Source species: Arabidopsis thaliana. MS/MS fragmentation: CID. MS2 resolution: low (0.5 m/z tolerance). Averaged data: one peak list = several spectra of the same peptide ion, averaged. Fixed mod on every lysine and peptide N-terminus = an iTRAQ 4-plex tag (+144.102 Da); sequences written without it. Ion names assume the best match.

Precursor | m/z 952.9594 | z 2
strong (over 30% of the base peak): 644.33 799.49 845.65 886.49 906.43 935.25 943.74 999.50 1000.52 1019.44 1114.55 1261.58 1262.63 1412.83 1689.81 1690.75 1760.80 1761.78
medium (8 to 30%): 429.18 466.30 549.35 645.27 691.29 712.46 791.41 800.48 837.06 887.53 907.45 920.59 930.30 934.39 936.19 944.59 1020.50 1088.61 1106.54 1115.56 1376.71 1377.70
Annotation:
1261.58 → y10
906.43 → b7
845.65 → y14++
999.50 → y8
886.49 → y7
644.33 → b5
1689.81 → y14
1690.75 → y14 13C
1262.63 → y10 13C
799.49 → y6
1114.55 → y9
1000.52 → y8 13C
1019.44 → b8
943.74 → parent-H2O++
907.45 → b7 13C
1376.71 → y11
1377.70 → y11 13C
712.46 → y5
1088.61 → b9-H2O
645.27 → b5 13C
791.41 → b6
549.35 → y4
1115.56 → y9 13C
1020.50 → b8 13C
887.53 → y7 13C
1106.54 → b9
800.48 → y6 13C
Match: APSEDFDLSSYNSGK, 99%
Modifications: only the fixed ones
Chemical formula: C77[13C]6H125N19[15N]2O30
Bonds covered: 9 of 14
Organism: Arabidopsis thaliana
Residues the ladder does not order: P2-E4, N12-K15